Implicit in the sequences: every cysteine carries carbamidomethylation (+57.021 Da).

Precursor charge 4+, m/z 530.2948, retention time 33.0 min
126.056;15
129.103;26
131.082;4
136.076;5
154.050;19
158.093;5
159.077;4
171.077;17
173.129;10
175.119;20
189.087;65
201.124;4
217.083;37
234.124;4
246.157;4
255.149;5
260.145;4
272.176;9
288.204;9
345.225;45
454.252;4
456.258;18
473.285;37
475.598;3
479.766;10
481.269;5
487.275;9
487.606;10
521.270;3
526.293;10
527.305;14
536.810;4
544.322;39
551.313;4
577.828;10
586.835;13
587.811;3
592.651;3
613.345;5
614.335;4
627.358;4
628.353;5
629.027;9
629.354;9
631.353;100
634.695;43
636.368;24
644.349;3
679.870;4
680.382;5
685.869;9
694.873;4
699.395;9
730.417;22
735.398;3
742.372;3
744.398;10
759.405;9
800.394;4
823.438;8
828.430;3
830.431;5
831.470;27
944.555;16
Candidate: SEAGRQGTKMKLTVSAQGIR (secure)
Modified residues: none | Error: +5.9 ppm | Share of listed intensity explained: 65% | Cleavages seen: 10 of 19 | Measured neutral mass: 2117.150 Da | Order not fixed by the main ion series: S1-E2, A3-K11
Ions assigned:
631.353,y6
189.087,a2
345.225,y3
634.695,y18 3+
544.322,y5
473.285,y4
217.083,b2
831.470,y8
730.417,y7
175.119,y1
456.258,y4-NH3
944.555,y9
173.129,internal-TV-CO
744.398,b14 2+
685.869,b13-H2O 2+
288.204,y2
823.438,b16 2+
158.093,y1-NH3
613.345,y6-H2O
131.082,internal-GT-CO
201.124,internal-TV
694.873,b13 2+
159.077,internal-GT
260.145,internal-KM
735.398,b14-H2O 2+
644.349,b12 2+
587.811,b11 2+

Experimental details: The sample material stems from Homo sapiens. Digestion: trypsin. Spectra were acquired by HCD fragmentation.